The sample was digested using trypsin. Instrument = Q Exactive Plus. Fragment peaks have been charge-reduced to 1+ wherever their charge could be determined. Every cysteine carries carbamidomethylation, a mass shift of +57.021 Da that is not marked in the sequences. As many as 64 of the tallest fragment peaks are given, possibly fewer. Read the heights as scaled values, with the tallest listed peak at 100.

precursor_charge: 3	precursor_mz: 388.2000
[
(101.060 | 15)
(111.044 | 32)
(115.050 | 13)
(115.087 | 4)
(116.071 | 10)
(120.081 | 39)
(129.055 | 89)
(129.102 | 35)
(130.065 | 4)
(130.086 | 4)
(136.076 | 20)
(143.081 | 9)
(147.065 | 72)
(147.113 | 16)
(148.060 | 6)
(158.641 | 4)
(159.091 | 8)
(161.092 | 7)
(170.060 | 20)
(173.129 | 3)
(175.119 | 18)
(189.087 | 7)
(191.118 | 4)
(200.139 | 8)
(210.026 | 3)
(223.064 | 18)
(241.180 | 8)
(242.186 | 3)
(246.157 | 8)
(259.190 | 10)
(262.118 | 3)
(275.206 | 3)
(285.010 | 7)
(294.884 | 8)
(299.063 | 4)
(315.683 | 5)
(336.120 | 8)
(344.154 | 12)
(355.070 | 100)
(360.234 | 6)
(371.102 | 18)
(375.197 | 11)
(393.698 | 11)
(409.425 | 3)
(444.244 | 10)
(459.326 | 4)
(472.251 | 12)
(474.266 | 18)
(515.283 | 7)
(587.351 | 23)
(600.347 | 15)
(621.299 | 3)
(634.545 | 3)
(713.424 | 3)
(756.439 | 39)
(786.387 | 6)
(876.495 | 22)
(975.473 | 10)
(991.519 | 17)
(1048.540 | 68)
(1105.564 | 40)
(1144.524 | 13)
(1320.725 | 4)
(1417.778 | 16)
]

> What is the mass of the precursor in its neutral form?
Computed: 1161.578 Da. Method: (m/z − 1.00728) × 3.

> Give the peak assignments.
[(115.05, "b2"), (136.08, "Imm-Y"), (336.12, "int GDY"), (344.15, "y5"), (472.25, "y6"), (600.35, "y7"), (713.42, "y8"), (876.50, "y9"), (991.52, "y10"), (1048.54, "y11"), (1105.56, "y12")]

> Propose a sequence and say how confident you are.
GGGDYLKKPGGGG [99%]

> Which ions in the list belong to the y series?
y5, y6, y7, y8, y9, y10, y11 and y12.

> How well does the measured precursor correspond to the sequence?
The calculated m/z is 388.1999, so the error is +0.3 ppm.

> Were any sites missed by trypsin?
Count: 1. Location: after K7.